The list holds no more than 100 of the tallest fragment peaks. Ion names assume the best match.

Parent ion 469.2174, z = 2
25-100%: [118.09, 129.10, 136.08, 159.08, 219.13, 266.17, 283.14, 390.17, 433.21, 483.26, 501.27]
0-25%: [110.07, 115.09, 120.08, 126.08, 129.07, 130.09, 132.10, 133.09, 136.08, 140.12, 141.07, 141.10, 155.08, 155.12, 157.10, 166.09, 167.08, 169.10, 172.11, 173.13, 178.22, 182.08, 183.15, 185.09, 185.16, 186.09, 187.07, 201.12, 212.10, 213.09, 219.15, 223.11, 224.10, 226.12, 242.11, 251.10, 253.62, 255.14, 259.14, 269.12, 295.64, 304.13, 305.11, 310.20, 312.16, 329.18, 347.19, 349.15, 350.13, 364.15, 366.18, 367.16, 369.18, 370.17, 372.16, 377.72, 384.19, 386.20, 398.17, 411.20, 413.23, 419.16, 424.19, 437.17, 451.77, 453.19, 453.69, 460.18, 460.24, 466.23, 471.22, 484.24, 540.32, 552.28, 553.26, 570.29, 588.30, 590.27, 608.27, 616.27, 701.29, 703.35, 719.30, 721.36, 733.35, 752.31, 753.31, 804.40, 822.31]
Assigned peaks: y1 +V (118.09); y2 +T (219.13); y3 +Q (347.19); y5 +PG (501.27); y6 +S (588.30); b2 +DA (187.07); b3 +Y (350.13); b4 +S (437.17); b7 +PGQ (719.30); y2-H2O (201.12); y3-H2O (329.18); y4-H2O (386.20); y5-H2O (483.26); y5-NH3 (484.24); y6-H2O (570.29); y7-H2O (733.35); b4-H2O (419.16); b7-H2O (701.29); a2 (159.08); int. PG (155.08); int. SP-CO (157.10); int. SP-H2O (167.08); int. SP (185.09); int. GQ (186.09); int. YS-CO (223.11); int. SPG-H2O (224.10); int. SPG (242.11); int. YS (251.10); int. PGQ (283.14); int. SPGQ (370.17); int. PGQT (384.19); immonium Y (136.08)
Possible peptides:
1) DAYSPGQTV, probability 99%
Modified residues: none
Elemental formula: C40H60N10O16
Matched intensity: 55%
Backbone bonds with an ion: 6 of 8
Protein's organism: Homo sapiens
Observed mass: 936.420 Da
Stretches of unproven order: D1-A2, P5-G6

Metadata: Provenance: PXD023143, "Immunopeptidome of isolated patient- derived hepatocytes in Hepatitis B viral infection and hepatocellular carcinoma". Material from Homo sapiens was analysed. The sample: extract: HLA-I bound peptides (immunoprecipitation). The samples were not digested with a protease. Instrument used: Orbitrap Fusion Lumos. Fragmentation used: HCD.